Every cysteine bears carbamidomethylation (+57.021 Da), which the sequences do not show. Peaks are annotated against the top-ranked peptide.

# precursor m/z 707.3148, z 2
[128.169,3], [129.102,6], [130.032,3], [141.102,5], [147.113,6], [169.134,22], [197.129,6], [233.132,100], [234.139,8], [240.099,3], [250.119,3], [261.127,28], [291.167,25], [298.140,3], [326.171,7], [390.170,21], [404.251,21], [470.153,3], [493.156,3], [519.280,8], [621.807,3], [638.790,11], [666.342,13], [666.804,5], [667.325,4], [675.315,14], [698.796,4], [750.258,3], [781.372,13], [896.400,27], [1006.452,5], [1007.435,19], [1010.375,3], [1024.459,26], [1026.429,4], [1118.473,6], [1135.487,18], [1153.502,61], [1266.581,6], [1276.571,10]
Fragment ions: y(1) = 147.11, y(3) = 291.17, y(4) = 404.25, y(5) = 519.28, y(6) = 666.34, y(7) = 781.37, y(8) = 896.40, y(9) = 1024.46, y(10) = 1153.50, y(11) = 1266.58, b(2) = 261.13, b(3) = 390.17, b(8) = 1010.38, y(1)-H2O = 129.10, y(9)-H2O = 1006.45, y(9)-NH3 = 1007.44, y(10)-H2O = 1135.49, b(2)-CH4SO = 197.13, b(3)-CH4SO = 326.17, a(2) = 233.13, precursor-CH4SO++ = 675.32, precursor-NH3++ = 698.80, internal-DDFD = 493.16
Sequence: M(+15.99)IEQDDFDIGSK [99%]
Modified residues: oxidation on M1; Calculated mass: 1412.6130 Da; Bonds covered: 10 of 11; Order taken from the database: G10-S11

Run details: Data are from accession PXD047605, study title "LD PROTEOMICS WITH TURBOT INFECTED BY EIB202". The sample comes from Scophthalmus maximus. Experimental condition: material: liver lipid droplets; time: 48 hours post-injection; treatment: PBS injection (control). Proteins were cut into peptides with trypsin. The fragmentation method was HCD, and the measurements were made on Q Exactive HF.